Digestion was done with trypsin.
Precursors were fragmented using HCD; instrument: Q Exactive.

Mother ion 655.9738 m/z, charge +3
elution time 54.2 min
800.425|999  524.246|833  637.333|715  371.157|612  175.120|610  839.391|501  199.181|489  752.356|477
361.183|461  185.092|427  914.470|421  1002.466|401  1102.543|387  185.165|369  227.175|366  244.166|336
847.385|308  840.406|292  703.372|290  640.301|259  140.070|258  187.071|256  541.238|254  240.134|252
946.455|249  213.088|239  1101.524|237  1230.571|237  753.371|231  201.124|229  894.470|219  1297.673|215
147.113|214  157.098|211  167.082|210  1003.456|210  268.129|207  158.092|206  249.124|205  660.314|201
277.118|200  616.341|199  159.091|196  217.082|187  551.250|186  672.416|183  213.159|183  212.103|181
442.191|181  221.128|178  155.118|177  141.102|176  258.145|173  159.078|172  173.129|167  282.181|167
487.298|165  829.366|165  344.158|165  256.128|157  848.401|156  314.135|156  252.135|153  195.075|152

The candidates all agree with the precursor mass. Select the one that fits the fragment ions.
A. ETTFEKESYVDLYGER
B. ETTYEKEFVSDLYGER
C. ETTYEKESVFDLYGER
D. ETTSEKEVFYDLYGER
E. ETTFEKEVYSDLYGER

E
A count of matched b and y ions gives 7 for A, 6 for B, 5 for C, 5 for D and 9 for E.

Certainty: 99%
Identified fragments: 158.09 y1-NH3 | 175.12 y1 | 213.09 b2-H2O | 314.14 b3-H2O | 344.16 y3-NH3 | 361.18 y3 | 524.25 y4 | 637.33 y5 | 752.36 y6 | 839.39 y7 | 847.39 b7-H2O | 946.46 b8-H2O | 1002.47 y8 | 1101.52 y9 | 1230.57 y10